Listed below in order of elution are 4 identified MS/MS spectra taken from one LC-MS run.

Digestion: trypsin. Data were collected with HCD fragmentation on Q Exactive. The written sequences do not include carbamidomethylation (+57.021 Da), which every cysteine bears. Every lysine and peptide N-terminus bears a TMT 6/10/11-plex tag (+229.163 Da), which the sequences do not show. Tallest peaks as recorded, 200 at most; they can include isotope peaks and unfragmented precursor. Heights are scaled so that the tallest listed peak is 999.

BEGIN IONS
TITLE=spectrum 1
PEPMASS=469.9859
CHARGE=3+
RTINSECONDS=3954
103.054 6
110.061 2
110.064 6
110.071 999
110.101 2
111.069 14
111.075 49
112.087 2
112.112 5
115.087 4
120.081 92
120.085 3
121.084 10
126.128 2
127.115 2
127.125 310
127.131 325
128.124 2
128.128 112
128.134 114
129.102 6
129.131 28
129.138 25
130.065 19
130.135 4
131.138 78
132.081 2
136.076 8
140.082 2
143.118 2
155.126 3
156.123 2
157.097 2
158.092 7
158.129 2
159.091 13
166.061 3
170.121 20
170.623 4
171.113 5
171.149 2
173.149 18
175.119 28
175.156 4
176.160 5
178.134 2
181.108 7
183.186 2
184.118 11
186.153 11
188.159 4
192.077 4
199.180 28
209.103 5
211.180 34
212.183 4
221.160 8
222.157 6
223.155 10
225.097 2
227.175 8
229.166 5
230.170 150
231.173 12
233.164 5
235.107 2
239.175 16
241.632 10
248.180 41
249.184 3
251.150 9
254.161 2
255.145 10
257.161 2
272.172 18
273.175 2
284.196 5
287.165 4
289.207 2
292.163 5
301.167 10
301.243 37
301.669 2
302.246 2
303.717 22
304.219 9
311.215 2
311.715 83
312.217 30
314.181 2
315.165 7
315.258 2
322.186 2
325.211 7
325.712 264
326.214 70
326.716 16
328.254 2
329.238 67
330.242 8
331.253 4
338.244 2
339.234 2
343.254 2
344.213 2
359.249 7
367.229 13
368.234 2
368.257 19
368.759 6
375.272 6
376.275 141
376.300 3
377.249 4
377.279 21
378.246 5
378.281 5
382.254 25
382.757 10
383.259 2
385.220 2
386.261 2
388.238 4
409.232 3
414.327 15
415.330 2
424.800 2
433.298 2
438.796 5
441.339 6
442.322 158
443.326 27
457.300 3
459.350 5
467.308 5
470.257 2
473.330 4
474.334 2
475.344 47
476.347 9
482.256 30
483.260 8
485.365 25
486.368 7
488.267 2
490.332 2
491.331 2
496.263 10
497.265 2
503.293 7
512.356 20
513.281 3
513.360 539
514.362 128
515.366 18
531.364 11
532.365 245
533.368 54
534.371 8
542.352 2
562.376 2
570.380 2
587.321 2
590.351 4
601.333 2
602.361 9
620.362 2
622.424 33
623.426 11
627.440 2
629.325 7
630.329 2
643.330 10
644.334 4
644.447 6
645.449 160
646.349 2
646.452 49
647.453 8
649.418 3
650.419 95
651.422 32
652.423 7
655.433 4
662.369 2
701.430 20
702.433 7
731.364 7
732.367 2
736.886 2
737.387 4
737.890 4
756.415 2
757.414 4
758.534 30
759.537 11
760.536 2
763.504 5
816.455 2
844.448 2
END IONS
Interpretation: VLAHLLGVK
Match probability: 99%
Molecular formula: C61[13C]8H120N14[15N]2O14
Explained intensity: 82%
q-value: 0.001
Precursor neutral mass: 1406.936 Da
Order not shown by the fragments: none
Marked peaks: 376.28 -> y1, 475.34 -> y2, 532.37 -> y3, 645.45 -> y4, 758.53 -> y5, 329.24 -> b1, 442.32 -> b2, 513.36 -> b3, 650.42 -> b4, 325.71 -> b4 2+, 763.50 -> b5, 382.25 -> b5 2+, 438.80 -> b6 2+, 467.31 -> b7 2+, 359.25 -> y1-NH3, 627.44 -> y4-H2O, 301.24 -> a1, 414.33 -> a2, 485.37 -> a3, 622.42 -> a4, 129.10 -> int(GV-CO), 143.12 -> int(LG-CO), 157.10 -> int(GV), 171.11 -> int(LG), 181.11 -> int(AH-CO), 199.18 -> int(LL-CO), 209.10 -> int(AH), 223.16 -> int(HL-CO), 227.18 -> int(LL), 251.15 -> int(HL), 284.20 -> int(LLG), 322.19 -> int(LAH), 110.07 -> imm H, 230.17 -> tag ion, 126.13 -> tag reporter, 127.13 -> tag reporter, 127.13 -> tag reporter, 128.12 -> tag reporter, 128.13 -> tag reporter, 128.13 -> tag reporter, 129.13 -> tag reporter, 129.14 -> tag reporter, 130.14 -> tag reporter, 131.14 -> tag reporter, 111.08 -> imm H 13C, 231.17 -> tag ion 13C, 302.25 -> a1 13C, 326.21 -> b4 2+ 13C, 326.72 -> b4 2+ 13C2, 330.24 -> b1 13C, 377.28 -> y1 13C, 378.28 -> y1 13C2, 382.76 -> b5 2+ 13C, 383.26 -> b5 2+ 13C2, 415.33 -> a2 13C, 443.33 -> b2 13C, 476.35 -> y2 13C, 486.37 -> a3 13C, 514.36 -> b3 13C, 515.37 -> b3 13C2, 533.37 -> y3 13C, 534.37 -> y3 13C2, 623.43 -> a4 13C, 646.45 -> y4 13C, 647.45 -> y4 13C2, 651.42 -> b4 13C, 652.42 -> b4 13C2, 759.54 -> y5 13C, 760.54 -> y5 13C2

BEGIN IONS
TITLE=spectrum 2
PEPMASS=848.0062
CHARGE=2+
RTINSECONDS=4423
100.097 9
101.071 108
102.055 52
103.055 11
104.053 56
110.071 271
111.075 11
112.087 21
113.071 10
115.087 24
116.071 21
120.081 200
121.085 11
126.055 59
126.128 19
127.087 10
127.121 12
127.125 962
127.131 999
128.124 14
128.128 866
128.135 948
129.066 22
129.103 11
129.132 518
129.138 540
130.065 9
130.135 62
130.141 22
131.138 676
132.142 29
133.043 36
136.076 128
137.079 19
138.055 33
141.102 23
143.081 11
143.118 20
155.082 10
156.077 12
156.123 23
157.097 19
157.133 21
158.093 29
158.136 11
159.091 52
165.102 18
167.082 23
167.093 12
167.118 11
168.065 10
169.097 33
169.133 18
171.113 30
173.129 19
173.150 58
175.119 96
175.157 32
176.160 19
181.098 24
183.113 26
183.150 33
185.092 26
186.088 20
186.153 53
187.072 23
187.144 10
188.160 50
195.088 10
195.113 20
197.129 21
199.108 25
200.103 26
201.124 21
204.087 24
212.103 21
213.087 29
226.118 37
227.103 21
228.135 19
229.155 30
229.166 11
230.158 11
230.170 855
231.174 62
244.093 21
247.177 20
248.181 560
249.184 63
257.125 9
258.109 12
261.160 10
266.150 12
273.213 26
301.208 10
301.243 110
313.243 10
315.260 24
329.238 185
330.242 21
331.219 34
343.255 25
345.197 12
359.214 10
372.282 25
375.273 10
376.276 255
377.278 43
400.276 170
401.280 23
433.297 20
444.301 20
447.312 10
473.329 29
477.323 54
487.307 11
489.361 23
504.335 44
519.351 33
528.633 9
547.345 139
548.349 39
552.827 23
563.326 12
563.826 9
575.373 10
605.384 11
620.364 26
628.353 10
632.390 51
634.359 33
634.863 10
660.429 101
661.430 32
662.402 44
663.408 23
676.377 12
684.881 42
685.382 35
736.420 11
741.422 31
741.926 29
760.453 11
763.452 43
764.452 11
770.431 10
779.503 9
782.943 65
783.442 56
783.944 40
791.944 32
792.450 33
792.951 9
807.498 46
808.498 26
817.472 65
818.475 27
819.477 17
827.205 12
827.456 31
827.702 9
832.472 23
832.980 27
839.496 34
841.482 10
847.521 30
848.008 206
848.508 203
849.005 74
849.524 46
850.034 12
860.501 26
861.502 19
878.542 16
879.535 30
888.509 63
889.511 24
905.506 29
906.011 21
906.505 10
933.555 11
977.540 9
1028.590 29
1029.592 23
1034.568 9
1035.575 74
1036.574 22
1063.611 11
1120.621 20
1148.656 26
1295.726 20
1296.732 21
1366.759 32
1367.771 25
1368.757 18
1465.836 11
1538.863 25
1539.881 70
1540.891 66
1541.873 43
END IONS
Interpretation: VAFLFAGQGAQK
Match probability: 99%
Molecular formula: C74[13C]8H129N17[15N]2O19
Explained intensity: 68%
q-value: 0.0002
Precursor neutral mass: 1693.998 Da
Order not shown by the fragments: none
Marked peaks: 376.28 -> y1, 504.34 -> y2, 575.37 -> y3, 632.39 -> y4, 760.45 -> y5, 817.47 -> y6, 888.51 -> y7, 1035.58 -> y8, 1148.66 -> y9, 1295.73 -> y10, 1366.76 -> y11, 329.24 -> b1, 400.28 -> b2, 547.35 -> b3, 660.43 -> b4, 807.50 -> b5, 878.54 -> b6, 1063.61 -> b8, 1120.62 -> b9, 487.31 -> y2-NH3, 301.24 -> a1, 372.28 -> a2, 519.35 -> a3, 779.50 -> a5, 839.50 -> precursor-NH3 2+, 848.01 -> precursor 2+, 257.13 -> int(AGQ), 101.07 -> imm Q, 120.08 -> imm F, 230.17 -> tag ion, 126.13 -> tag reporter, 127.12 -> tag reporter, 127.13 -> tag reporter, 127.13 -> tag reporter, 128.12 -> tag reporter, 128.13 -> tag reporter, 128.14 -> tag reporter, 129.13 -> tag reporter, 129.14 -> tag reporter, 130.14 -> tag reporter, 130.14 -> tag reporter, 131.14 -> tag reporter, 121.09 -> imm F 13C, 132.14 -> tag reporter 13C, 231.17 -> tag ion 13C, 330.24 -> b1 13C, 377.28 -> y1 13C, 401.28 -> b2 13C, 548.35 -> b3 13C, 661.43 -> b4 13C, 808.50 -> b5 13C, 818.48 -> y6 13C, 819.48 -> y6 13C2, 848.51 -> precursor 2+ 13C, 849.01 -> precursor 2+ 13C2, 889.51 -> y7 13C, 1036.57 -> y8 13C, 1296.73 -> y10 13C, 1367.77 -> y11 13C

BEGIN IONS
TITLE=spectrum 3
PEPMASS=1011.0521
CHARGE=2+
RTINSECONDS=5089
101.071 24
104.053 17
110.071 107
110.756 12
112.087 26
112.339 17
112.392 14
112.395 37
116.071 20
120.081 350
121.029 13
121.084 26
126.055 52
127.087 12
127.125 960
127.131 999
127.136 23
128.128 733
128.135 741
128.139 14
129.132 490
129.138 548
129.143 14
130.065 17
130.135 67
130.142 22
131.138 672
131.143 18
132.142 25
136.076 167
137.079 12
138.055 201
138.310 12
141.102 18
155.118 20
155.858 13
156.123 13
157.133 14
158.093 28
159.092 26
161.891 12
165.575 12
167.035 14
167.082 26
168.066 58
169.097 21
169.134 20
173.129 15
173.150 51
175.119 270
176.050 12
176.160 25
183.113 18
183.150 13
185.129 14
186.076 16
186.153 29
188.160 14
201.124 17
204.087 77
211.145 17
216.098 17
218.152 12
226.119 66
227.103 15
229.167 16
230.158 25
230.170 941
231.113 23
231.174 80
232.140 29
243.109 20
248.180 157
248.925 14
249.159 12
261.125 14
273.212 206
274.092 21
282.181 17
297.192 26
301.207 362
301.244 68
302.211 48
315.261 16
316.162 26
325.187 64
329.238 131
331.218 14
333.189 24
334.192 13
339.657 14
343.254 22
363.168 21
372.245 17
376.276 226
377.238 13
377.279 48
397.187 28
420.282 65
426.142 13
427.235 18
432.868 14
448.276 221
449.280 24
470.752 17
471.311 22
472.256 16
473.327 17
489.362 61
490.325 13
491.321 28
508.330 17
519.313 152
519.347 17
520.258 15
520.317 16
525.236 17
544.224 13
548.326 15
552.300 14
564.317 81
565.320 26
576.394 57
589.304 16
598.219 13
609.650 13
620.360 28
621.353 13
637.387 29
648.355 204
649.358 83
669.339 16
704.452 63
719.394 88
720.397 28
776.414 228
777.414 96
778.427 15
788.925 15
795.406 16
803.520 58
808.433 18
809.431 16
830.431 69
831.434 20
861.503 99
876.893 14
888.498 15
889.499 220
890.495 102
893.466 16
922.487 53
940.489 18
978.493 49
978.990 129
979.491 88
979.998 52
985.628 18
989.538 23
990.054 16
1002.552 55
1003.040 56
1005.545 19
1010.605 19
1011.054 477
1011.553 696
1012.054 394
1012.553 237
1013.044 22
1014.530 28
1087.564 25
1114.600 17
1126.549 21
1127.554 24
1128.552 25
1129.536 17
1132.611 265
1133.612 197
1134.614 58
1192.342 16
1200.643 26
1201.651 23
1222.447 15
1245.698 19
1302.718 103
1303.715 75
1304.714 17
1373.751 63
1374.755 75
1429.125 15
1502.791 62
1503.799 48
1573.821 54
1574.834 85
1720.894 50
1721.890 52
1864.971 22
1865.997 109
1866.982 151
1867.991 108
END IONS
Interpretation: AFAEAGLPAGVFNTITGR
Match probability: 90%
Not ruled out: AFAEAGIPAGVFNTITGR [5%]
The sequence fits with Ile and with Leu.
Molecular formula: C89[13C]4H146N23[15N]O26
Explained intensity: 75%
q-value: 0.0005
Precursor neutral mass: 2020.090 Da
Order not shown by the fragments: P8-G10, F12-I15
Marked peaks under the best match: 175.12 -> y1, 232.14 -> y2, 333.19 -> y3, 808.43 -> y7, 1132.61 -> y11, 1245.70 -> y12, 1302.72 -> y13, 1373.75 -> y14, 1502.79 -> y15, 1573.82 -> y16, 1720.89 -> y17, 301.21 -> b1, 448.28 -> b2, 519.31 -> b3, 648.36 -> b4, 719.39 -> b5, 776.41 -> b6, 889.50 -> b7, 1114.60 -> b10, 158.09 -> y1-NH3, 316.16 -> y3-NH3, 273.21 -> a1, 420.28 -> a2, 491.32 -> a3, 620.36 -> a4, 861.50 -> a7, 1011.05 -> precursor 2+, 141.10 -> int(PA-CO), 169.10 -> int(PA), 183.15 -> int(LP-CO), 211.15 -> int(LP), 216.10 -> int(NT), 226.12 -> int(PAG), 282.18 -> int(LPA), 325.19 -> int(PAGV), 363.17 -> int(FNT), 472.26 -> int(PAGVF), 112.09 -> imm R-NH3, 120.08 -> imm F, 230.17 -> tag ion, 127.13 -> tag reporter, 127.13 -> tag reporter, 127.14 -> tag reporter, 128.13 -> tag reporter, 128.14 -> tag reporter, 128.14 -> tag reporter, 129.13 -> tag reporter, 129.14 -> tag reporter, 129.14 -> tag reporter, 130.14 -> tag reporter, 130.14 -> tag reporter, 131.14 -> tag reporter, 131.14 -> tag reporter, 121.08 -> imm F 13C, 132.14 -> tag reporter 13C, 231.17 -> tag ion 13C, 302.21 -> b1 13C, 449.28 -> b2 13C, 520.32 -> b3 13C, 649.36 -> b4 13C, 720.40 -> b5 13C, 777.41 -> b6 13C, 809.43 -> y7 13C, 890.50 -> b7 13C, 1011.55 -> precursor 2+ 13C, 1012.05 -> precursor 2+ 13C2, 1012.55 -> precursor 2+ 13C3, 1133.61 -> y11 13C, 1134.61 -> y11 13C2, 1303.72 -> y13 13C, 1304.71 -> y13 13C2, 1374.76 -> y14 13C, 1503.80 -> y15 13C, 1574.83 -> y16 13C, 1721.89 -> y17 13C

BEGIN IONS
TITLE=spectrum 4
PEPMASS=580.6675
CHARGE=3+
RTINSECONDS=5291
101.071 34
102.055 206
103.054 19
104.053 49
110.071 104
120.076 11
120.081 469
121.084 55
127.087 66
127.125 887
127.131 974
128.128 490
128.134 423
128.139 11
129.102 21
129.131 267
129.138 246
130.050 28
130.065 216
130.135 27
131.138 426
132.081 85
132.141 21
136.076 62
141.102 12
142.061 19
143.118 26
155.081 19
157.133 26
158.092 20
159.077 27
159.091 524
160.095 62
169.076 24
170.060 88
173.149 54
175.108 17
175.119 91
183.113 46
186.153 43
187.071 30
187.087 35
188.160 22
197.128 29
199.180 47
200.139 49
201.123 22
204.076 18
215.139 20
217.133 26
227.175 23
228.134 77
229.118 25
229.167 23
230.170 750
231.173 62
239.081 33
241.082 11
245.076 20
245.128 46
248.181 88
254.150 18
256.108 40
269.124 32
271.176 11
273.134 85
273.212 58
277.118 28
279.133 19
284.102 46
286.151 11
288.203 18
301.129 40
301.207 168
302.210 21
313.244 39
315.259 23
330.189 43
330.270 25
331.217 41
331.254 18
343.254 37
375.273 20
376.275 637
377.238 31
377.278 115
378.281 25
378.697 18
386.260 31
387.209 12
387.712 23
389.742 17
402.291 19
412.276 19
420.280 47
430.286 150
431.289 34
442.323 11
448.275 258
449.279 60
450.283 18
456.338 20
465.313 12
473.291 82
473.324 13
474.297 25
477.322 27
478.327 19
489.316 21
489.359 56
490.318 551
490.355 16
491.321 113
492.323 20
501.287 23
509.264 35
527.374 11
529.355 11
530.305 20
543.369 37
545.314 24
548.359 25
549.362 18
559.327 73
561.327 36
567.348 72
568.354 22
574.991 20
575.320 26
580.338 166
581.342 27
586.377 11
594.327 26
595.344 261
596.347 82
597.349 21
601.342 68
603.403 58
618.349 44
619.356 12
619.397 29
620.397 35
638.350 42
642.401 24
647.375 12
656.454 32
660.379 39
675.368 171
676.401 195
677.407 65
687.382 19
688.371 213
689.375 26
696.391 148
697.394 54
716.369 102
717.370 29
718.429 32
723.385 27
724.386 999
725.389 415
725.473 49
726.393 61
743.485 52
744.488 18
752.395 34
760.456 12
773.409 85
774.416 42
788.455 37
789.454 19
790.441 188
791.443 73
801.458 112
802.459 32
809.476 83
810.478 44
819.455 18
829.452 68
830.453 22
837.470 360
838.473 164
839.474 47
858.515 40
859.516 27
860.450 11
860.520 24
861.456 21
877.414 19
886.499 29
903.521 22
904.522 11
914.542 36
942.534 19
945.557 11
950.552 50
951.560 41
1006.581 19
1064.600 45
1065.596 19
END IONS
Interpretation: AFFEIINWNK
Match probability: 99%
Molecular formula: C79[13C]8H128N16[15N]2O19
Explained intensity: 72%
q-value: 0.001
Precursor neutral mass: 1738.981 Da
Order not shown by the fragments: none
Marked peaks: 376.28 -> y1, 490.32 -> y2, 676.40 -> y3, 790.44 -> y4, 903.52 -> y5, 301.21 -> b1, 448.28 -> b2, 595.34 -> b3, 724.39 -> b4, 837.47 -> b5, 950.55 -> b6, 1064.60 -> b7, 473.29 -> y2-NH3, 330.19 -> y3-NH3 2+, 773.41 -> y4-NH3, 387.21 -> y4-NH3 2+, 886.50 -> y5-NH3, 638.35 -> y8-NH3 2+, 819.46 -> b5-H2O, 273.21 -> a1, 420.28 -> a2, 567.35 -> a3, 696.39 -> a4, 809.48 -> a5, 574.99 -> precursor-NH3 3+, 199.18 -> int(II-CO), 200.14 -> int(IN-CO), 227.18 -> int(II), 228.13 -> int(IN), 273.13 -> int(NW-CO), 277.12 -> int(FE), 301.13 -> int(NW), 102.06 -> imm E, 120.08 -> imm F, 159.09 -> imm W, 230.17 -> tag ion, 127.13 -> tag reporter, 127.13 -> tag reporter, 128.13 -> tag reporter, 128.13 -> tag reporter, 128.14 -> tag reporter, 129.13 -> tag reporter, 129.14 -> tag reporter, 130.14 -> tag reporter, 131.14 -> tag reporter, 121.08 -> imm F 13C, 132.14 -> tag reporter 13C, 160.10 -> imm W 13C, 231.17 -> tag ion 13C, 302.21 -> b1 13C, 377.28 -> y1 13C, 378.28 -> y1 13C2, 449.28 -> b2 13C, 450.28 -> b2 13C2, 474.30 -> y2-NH3 13C, 491.32 -> y2 13C, 492.32 -> y2 13C2, 568.35 -> a3 13C, 596.35 -> b3 13C, 597.35 -> b3 13C2, 677.41 -> y3 13C, 697.39 -> a4 13C, 725.39 -> b4 13C, 726.39 -> b4 13C2, 774.42 -> y4-NH3 13C, 791.44 -> y4 13C, 810.48 -> a5 13C, 838.47 -> b5 13C, 839.47 -> b5 13C2, 904.52 -> y5 13C, 951.56 -> b6 13C, 1065.60 -> b7 13C